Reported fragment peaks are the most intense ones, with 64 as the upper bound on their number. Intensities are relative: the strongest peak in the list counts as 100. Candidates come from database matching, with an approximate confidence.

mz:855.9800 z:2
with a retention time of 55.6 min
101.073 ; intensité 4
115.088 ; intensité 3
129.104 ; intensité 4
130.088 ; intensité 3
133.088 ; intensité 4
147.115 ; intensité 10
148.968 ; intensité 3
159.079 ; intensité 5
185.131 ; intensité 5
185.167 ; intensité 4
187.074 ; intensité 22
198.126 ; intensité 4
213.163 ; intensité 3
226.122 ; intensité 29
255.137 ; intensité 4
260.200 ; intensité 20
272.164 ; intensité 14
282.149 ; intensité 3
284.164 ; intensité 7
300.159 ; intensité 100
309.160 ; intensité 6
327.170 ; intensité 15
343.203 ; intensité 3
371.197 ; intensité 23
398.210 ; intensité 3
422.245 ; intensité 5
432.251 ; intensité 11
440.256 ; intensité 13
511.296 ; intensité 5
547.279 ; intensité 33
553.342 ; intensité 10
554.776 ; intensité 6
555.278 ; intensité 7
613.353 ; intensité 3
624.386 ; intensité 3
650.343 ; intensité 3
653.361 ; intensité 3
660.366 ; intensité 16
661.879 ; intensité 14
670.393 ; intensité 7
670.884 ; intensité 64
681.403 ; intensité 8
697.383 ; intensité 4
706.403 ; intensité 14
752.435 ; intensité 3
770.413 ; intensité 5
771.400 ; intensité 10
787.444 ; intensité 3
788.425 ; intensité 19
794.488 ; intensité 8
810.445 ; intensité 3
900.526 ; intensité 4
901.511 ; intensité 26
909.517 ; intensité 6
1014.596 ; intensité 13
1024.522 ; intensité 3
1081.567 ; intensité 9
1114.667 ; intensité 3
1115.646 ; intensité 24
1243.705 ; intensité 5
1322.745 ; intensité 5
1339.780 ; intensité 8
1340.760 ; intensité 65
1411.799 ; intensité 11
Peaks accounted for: Q immonium = 101.073; y1-H2O = 129.104; y1-NH3 = 130.088; y1 = 147.115; a2 = 159.079; internal AI = 185.131; b2 = 187.074; internal PQ-CO = 198.126; internal PQ = 226.122; y2 = 260.200; a3 = 272.164; b3-H2O = 282.149; b3 = 300.159; internal PQT-H2O = 309.160; internal PQT = 327.170; a4 = 343.203; b4 = 371.197; internal APQT = 398.210; y4 = 432.251; internal PQTL = 440.256; y5 = 547.279; internal PQTLI = 553.342; y11-H2O++ = 613.353; y6 = 660.366; y12-H2O++ = 661.879; y12++ = 670.884; internal PQTLIQ = 681.403; y13++ = 706.403; y7-H2O = 770.413; y7-NH3 = 771.400; y7 = 788.425; b8 = 810.445; y8 = 901.511; y9 = 1014.596; y10 = 1115.646; y11 = 1243.705; y12-H2O = 1322.745; y12 = 1340.760; y13 = 1411.799
Peptide: DAIAPQTLIQIN(deam)GDIK - 99%
PTMs: deamidation on N12 | Chemical formula: C75H127N19O26 | Calculated mass: 1709.9200 Da | Precursor mass error: +14.9 ppm | Bonds covered: 13 of 15 | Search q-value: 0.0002 | Observed mass: 1709.945 Da | Residues the ladder does not order: D1-A2, G13-D14

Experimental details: Recorded for this sample: material: bacterial cells; medium: meat simulation medium; time: exponential growth phase. The proteins were cleaved with trypsin. Acquisition: HCD on Q Exactive HF-X.